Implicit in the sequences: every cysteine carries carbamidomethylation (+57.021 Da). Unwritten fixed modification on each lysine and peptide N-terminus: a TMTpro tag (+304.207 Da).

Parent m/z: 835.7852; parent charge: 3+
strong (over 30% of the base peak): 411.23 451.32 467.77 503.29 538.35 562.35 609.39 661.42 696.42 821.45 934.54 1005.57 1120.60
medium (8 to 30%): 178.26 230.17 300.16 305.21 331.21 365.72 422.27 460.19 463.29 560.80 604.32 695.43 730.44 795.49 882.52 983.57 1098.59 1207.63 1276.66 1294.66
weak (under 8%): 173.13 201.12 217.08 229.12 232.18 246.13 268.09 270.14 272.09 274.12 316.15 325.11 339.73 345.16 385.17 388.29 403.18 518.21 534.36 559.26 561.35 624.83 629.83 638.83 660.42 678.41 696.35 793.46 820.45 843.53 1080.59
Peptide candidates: {"GTVVCLADSSLDTSVSASK": 0.99}
Mods: only the fixed ones; Formula: C93[13C]14H183N23[15N]4O38S; Theoretical neutral mass: 2504.3289 Da; Explained intensity: 68%; Bond coverage: 17 of 18; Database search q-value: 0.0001; Source protein: Nascent polypeptide-associated complex subunit alpha, muscle-specific form (Naca, P70670); Residues: 691-709; Species: Mus musculus; Observed mass: 2504.334 Da; Order not shown by the fragments: G1-T2
Fragment matches:
y(4)+	696.42
b(4)+	661.42
b(5)+	821.45
y(2)+	538.35
b(3)+	562.35
y(3)+	609.39
y(1)+	451.32
b(6)+	934.54
b(7)+	1005.57
b(8)+	1120.60
y(5)+	795.49
b(10)-H2O+	1276.66
internal CLAD	460.19
b(9)+	1207.63
y(6)+	882.52
y(8)+	1098.59
y(7)+	983.57
b(2)+	463.29
cleaved tag	305.21
b(10)+	1294.66
internal LAD	300.16
internal SLD	316.15
internal DT	217.08
internal CL	274.12
a(3)+	534.36
internal DSSL	403.18
y(4)-H2O+	678.41
a(5)+	793.46
internal LD	229.12
internal TV-CO	173.13
internal TV	201.12
y(8)-H2O+	1080.59
internal CL-CO	246.13
internal CLA	345.16

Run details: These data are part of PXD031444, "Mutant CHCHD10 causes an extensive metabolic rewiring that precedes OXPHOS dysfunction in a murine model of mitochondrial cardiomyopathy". The specimen is from Mus musculus. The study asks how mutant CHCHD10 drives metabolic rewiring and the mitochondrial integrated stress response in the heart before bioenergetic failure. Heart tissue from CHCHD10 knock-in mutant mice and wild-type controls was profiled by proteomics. Sample details: material: heart. The digesting enzyme was trypsin. Tandem mass spectra were obtained on Orbitrap Fusion Lumos by means of HCD fragmentation.